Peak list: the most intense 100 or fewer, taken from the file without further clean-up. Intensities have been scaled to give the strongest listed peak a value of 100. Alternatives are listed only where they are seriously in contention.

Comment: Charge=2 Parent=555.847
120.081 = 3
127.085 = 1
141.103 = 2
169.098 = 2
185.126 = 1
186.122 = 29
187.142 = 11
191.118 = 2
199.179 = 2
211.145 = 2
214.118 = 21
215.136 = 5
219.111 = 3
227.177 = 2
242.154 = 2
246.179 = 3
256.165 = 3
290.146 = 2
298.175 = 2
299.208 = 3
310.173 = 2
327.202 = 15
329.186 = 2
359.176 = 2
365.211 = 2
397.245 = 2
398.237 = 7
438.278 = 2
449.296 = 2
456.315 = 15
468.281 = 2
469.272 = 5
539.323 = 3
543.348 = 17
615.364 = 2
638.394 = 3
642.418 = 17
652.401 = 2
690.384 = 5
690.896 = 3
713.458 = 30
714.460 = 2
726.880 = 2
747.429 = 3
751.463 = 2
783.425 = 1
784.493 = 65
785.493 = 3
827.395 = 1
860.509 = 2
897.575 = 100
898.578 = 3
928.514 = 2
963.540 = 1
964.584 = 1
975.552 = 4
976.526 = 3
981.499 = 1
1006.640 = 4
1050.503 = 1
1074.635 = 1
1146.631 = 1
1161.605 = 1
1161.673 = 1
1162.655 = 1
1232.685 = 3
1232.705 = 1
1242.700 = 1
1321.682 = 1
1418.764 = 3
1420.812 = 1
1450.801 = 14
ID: NVLAAVSPLVK
Probability: 0.99
PTMs: none | Theoretical neutral mass: 1109.6808 Da | Share of listed intensity explained: 75% | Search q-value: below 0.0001 | Protein match: Calicin (CCIN, F1ST87) | Residues: 44-54 | Protein's organism: Sus scrofa | Measured neutral mass: 1109.679 Da | Order not shown by the fragments: N1-V2, P8-L9
Identified fragments:
ion	m/z
LA internal	185.13
a2	186.12
PL internal	211.15
b2	214.12
y2	246.18
LAA internal	256.17
SPL internal	298.18
a3	299.21
b3-NH3	310.17
b3	327.20
VSPL internal	397.25
b4	398.24
y9 2+	449.30
y4	456.32
b5	469.27
y5	543.35
y6	642.42
y7	713.46
y7 isotope	714.46
y8	784.49
y8 isotope	785.49
y9	897.58
y9 isotope	898.58
b10	964.58

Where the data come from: Species: Sus scrofa domesticus. The protease here was trypsin. Data were collected on TripleTOF 5600.